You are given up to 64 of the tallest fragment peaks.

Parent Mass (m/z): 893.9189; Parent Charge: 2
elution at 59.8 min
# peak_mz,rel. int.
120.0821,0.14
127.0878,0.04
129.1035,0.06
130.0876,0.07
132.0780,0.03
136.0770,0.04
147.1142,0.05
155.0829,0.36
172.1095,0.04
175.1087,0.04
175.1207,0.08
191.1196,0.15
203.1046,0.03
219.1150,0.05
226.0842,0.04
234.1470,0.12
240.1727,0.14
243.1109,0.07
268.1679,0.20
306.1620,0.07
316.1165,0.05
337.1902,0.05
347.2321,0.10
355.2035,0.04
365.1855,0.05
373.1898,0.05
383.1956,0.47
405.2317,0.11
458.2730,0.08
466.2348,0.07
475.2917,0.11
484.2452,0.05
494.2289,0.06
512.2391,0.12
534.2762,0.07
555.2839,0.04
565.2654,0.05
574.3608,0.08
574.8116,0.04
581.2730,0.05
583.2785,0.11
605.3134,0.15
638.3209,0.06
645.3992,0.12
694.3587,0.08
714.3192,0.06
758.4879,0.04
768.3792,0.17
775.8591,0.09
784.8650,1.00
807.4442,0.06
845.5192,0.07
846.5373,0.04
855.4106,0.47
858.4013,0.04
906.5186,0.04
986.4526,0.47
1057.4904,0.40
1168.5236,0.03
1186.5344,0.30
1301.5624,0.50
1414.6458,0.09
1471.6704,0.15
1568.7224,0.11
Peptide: AFPGIDEAMSYAEVMR (0.99)
Modifications: none
Error: +9.3 ppm
Matched intensity: 74%
Bonds covered: 15 of 15
From protein: ATPase GET3 (GET3, O43681)
Location: 138-153
Taxon: Homo sapiens
Precursor neutral mass: 1785.823 Da
Interpreted peaks: y14++ (784.8650) | y11 (1301.5624) | internal-PGID (383.1956) | y8 (986.4526) | y7 (855.4106) | y9 (1057.4904) | internal-PG (155.0829) | y10 (1186.5344) | internal-PGI (268.1679) | y6 (768.3792) | a2 (191.1196) | y13 (1471.6704) | y5 (605.3134) | immonium F (120.0821) | internal-PGIDE (512.2391) | internal-PGIDEA (583.2785) | y3 (405.2317) | y14 (1568.7224) | y12 (1414.6458) | y14-H2O++ (775.8591) | y1 (175.1207) | y4 (534.2762) | y2 (306.1620) | b2 (219.1150) | b4 (373.1898) | internal-DEA (316.1165) | immonium Y (136.0770) | y15++ (858.4013) | internal-PG-CO (127.0878) | y10-H2O (1168.5236)

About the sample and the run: Organism: Homo sapiens. Acquired with HCD fragmentation.